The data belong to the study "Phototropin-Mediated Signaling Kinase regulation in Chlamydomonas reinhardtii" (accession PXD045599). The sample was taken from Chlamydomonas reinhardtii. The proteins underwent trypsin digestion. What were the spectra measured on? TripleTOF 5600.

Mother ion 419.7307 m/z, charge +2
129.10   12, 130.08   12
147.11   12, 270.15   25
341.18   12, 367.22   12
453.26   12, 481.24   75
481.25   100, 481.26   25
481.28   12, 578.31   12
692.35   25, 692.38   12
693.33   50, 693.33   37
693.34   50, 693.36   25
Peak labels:
147.11: y1 +K
270.15: b2 +[Acetyl]-AR
367.22: b3 +P
481.25: b4 +N
578.31: b5 +P
692.35: b6 +N
341.18: y3-NH3
Possible sequences:
#1 [Acetyl]-ARPNPNK, 99%
Modifications: acetylation on the N-terminus | Elemental formula: C35H59N13O11 | Calculated mass: 837.4457 Da | Intensity explained: 38% | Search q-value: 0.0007 | Species: Chlamydomonas reinhardtii | Measured neutral mass: 837.447 Da | Order not shown by the fragments: A1-R2